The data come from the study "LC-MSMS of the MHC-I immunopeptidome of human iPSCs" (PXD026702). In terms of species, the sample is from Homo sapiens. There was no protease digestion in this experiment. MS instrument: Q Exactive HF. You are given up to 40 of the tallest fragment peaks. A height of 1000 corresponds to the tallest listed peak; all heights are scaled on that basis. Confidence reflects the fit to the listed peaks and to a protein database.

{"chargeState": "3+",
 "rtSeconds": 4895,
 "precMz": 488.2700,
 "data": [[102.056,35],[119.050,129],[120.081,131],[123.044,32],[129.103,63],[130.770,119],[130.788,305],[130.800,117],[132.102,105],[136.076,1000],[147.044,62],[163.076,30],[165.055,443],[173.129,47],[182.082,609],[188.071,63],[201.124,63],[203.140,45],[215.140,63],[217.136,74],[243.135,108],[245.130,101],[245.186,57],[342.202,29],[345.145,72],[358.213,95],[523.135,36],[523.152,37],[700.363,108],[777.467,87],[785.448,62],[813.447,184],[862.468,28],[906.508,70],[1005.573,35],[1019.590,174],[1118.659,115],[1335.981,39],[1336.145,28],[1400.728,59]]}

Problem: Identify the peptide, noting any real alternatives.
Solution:
1. KKYPFILEVYY: 99%

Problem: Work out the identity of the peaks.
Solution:
mz,ion
136.076,imm. Y
182.082,y1+
1019.590,b8+
120.081,imm. F
1118.659,b9+
243.135,int. LE
245.130,int. PF
358.213,int. PFI
777.467,b6+
217.136,int. PF-CO
345.145,y2+
215.140,int. LE-CO
129.103,b2++
102.056,imm. E
342.202,int. LEV

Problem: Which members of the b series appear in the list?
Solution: b2, b6, b8 and b9.

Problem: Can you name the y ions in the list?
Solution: y1 and y2.

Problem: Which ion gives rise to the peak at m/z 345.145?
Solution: The ion y2+ accounts for m/z 345.145: the last 2 residues (YY), charge 1+.

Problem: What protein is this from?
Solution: Protein CEBPZOS (CEBPZOS, A8MTT3), residues 46 to 56.